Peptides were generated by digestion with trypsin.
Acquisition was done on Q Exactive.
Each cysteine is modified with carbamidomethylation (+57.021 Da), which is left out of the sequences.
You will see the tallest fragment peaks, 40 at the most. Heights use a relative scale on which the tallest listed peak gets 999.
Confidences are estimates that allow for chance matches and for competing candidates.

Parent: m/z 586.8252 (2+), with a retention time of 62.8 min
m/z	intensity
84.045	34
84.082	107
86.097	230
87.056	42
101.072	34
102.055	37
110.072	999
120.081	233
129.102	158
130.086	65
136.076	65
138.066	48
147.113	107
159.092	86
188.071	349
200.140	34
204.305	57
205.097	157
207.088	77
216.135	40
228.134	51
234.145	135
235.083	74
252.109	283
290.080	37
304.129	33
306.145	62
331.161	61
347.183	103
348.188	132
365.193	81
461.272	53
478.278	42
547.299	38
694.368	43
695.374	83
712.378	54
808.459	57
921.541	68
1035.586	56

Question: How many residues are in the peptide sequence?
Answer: Length: 10 residues.

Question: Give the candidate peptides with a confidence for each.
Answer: HNLISFINSK
Confidence in the match: 99%

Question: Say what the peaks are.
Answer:
84.082 imm. K-NH3
86.097 imm. L/I
87.056 imm. N
110.072 imm. H
120.081 imm. F
129.102 y1-H2O
130.086 y1-NH3
147.113 y1
200.140 internal-NL-CO
216.135 y2-H2O
228.134 internal-NL
234.145 y2
235.083 b2-NH3
252.109 b2
331.161 y3-NH3
347.183 b3-H2O
348.188 y3
365.193 b3
461.272 y4
478.278 b4
547.299 b5-H2O
694.368 b6-H2O
695.374 y6
712.378 b6
808.459 y7
921.541 y8
1035.586 y9

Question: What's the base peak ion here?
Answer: m/z 110.072 is labelled imm. H, which refers to the immonium ion of histidine.

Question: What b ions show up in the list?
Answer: b2, b3, b4 and b6.

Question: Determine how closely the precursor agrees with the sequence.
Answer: Calculated m/z: 586.8248; error: +0.8 ppm.